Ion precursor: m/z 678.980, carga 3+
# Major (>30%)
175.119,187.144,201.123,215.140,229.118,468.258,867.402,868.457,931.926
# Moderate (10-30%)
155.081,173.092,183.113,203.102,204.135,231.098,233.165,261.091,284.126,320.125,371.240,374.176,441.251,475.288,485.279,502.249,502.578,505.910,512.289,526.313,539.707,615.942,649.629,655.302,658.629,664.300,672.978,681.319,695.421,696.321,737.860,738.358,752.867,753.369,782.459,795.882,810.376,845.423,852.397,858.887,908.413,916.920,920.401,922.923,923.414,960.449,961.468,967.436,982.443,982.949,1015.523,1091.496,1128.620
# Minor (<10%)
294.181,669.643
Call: unassigned

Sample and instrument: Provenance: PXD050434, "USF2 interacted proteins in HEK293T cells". Sample origin: Homo sapiens. Conditions of this sample: strain: HEK293T; material: cells; genotype: overexpression of GFP-USF2; treatment: GFP-Trap pull-down (bait GFP-USF2); extract: GFP-Trap eluate. The proteins were cleaved with trypsin. Data were collected with HCD fragmentation on Orbitrap Exploris 240.